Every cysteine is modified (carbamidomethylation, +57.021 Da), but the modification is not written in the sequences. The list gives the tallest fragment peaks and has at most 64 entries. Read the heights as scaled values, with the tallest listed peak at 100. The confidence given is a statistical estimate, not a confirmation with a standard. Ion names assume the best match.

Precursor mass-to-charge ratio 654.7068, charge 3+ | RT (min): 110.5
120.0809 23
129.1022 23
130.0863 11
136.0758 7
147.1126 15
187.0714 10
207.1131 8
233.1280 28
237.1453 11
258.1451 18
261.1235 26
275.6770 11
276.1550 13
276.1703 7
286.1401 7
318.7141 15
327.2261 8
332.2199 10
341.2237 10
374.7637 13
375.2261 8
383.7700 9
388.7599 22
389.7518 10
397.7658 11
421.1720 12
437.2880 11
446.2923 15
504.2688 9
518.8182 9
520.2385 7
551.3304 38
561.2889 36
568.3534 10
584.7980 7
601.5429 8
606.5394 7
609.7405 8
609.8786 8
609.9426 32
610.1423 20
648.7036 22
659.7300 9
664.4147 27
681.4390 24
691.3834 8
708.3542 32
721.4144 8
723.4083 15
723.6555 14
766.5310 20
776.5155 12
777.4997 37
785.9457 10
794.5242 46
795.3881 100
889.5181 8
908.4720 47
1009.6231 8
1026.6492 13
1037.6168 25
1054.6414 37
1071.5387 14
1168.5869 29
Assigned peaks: 147.11 [y1+] | 276.16 [y2+] | 375.23 [y3+] | 504.27 [y4+] | 561.29 [y5+] | 708.35 [y6+] | 795.39 [y7+] | 908.47 [y8+] | 1071.54 [y9+] | 1168.59 [y10+] | 584.80 [y10++] | 568.35 [b5+] | 681.44 [b6+] | 341.22 [b6++] | 794.52 [b7+] | 397.77 [b7++] | 446.29 [b8++] | 1054.64 [b9+] | 129.10 [y1-H2O+] | 130.09 [y1-NH3+] | 258.15 [y2-H2O+] | 551.33 [b5-NH3+] | 275.68 [b5-H2O++] | 276.17 [b5-NH3++] | 664.41 [b6-NH3+] | 332.22 [b6-H2O++] | 776.52 [b7-H2O+] | 777.50 [b7-NH3+] | 388.76 [b7-H2O++] | 437.29 [b8-H2O++] | 1037.62 [b9-NH3+] | 518.82 [b9-H2O++] | 721.41 [b13-NH3++] | 766.53 [a7+] | 1026.65 [a9+] | 648.70 [prec-H2O+++] | 187.07 [internal GE] | 233.13 [internal PY-CO] | 261.12 [internal PY] | 286.14 [internal GEV] | 421.17 [internal SFGE] | 120.08 [imm(F)] | 136.08 [imm(Y)]
Plausible peptides:
* QGLLRIIPYLSFGEVEK 99%
Mods: none | Error: -0.0 ppm | Backbone bonds with an ion: 12 of 16 | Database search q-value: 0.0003 | Measured neutral mass: 1961.099 Da | Order not fixed by the main ion series: Q1-R5

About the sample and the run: Proteins were subjected to digestion with trypsin. How were the spectra acquired? On Orbitrap Exploris 480, using HCD.